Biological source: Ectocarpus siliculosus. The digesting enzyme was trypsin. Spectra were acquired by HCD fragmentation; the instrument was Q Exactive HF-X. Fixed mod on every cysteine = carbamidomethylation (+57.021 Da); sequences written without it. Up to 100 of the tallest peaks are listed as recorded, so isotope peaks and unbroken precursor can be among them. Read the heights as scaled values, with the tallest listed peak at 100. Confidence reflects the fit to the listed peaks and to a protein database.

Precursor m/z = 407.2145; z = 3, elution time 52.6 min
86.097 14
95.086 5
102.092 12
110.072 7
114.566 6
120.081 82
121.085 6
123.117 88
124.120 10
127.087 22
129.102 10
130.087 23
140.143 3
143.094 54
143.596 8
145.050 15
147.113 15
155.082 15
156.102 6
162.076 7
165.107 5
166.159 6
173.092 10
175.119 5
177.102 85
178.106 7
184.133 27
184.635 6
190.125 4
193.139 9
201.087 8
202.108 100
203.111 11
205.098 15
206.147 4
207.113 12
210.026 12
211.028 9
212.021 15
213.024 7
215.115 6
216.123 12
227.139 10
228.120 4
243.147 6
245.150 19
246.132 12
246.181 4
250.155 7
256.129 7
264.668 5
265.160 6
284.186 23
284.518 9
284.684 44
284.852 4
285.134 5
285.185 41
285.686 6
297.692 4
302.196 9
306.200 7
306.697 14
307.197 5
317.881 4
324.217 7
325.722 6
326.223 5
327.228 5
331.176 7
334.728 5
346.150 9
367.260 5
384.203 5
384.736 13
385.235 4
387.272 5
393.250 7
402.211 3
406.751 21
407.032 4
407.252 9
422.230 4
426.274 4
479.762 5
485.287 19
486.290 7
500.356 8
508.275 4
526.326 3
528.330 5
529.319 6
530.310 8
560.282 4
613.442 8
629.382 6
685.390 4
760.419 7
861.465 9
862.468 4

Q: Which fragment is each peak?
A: y(1) +K 147.113, y(2) +V 246.181, y(3) +F 393.250, y(4) +H 530.310, y(5) +V 629.382, y(6) +M 760.419, y(7) +T 861.465, y(8)^2 +P 479.762, y(9)^2 +G 508.275, b(2) +GF 205.098, y(1)-H2O 129.102, y(1)-NH3 130.087, y(7)-H2O^2 422.230, a(2) 177.102, internal GPT 256.129, internal VHF 384.203, imm. H 110.072, imm. F 120.081, imm. F iso1 121.085, a(2) iso1 178.106, y(7) iso1 862.468

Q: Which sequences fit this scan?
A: GFGPTMVHFVK
Assignment confidence: confident, 99%

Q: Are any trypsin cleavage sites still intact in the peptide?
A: No.

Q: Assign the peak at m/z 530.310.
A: m/z 530.310 is identified as y(4), representing the last 4 residues (HFVK), charge 1+.

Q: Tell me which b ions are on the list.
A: b2.

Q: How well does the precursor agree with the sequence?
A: The theoretical value, m/z 407.2146, yields a relative error of -0.2 ppm.